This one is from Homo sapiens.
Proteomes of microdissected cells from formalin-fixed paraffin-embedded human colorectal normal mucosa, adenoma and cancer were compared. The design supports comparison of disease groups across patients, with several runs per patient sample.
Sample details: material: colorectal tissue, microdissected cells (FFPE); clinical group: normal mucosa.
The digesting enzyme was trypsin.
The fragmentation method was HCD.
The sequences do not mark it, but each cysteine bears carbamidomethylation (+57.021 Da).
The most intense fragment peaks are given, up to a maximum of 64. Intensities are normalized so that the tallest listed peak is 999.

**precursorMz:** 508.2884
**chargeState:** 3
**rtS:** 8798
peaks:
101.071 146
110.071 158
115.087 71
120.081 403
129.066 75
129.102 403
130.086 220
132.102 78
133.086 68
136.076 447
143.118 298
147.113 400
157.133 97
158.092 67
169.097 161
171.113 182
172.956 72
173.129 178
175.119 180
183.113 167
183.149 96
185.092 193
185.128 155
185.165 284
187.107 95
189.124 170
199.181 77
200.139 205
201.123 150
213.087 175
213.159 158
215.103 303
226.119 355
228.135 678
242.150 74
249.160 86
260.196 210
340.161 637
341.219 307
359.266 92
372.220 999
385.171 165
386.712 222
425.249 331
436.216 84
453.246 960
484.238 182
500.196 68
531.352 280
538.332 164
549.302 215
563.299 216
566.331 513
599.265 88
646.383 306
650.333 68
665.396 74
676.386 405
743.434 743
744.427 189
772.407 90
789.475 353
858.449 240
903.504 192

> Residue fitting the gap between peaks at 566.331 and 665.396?
The gap is 99.065, which matches valine (V), residue mass 99.068.

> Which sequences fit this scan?
PQNLLVDPDTAVLK (prob. 99%)

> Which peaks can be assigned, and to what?
147.113 y1, 260.196 y2, 359.266 y3, 531.352 y5, 646.383 y6, 743.434 y7, 372.220 y7++, 858.449 y8, 226.119 b2, 340.161 b3, 453.246 b4, 566.331 b5, 665.396 b6, 129.102 y1-H2O, 130.086 y1-NH3, 436.216 b4-NH3, 549.302 b5-NH3, 425.249 a4, 538.332 a5, 143.118 internal AV-CO, 171.113 internal AV, 185.092 internal DP-CO, 185.165 internal LV-CO, 187.107 internal VD-CO, 200.139 internal NL-CO, 213.087 internal DP, 213.159 internal LV, 215.103 internal VD, 228.135 internal NL, 341.219 internal NLL, 385.171 internal PDTA, 484.238 internal PDTAV, 101.071 imm Q

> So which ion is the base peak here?
The annotation at m/z 372.220 is y7++, which stands for the last 7 residues (PDTAVLK), charge 2+.

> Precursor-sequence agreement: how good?
Using the theoretical m/z of 508.2874, one obtains an error of +2.0 ppm.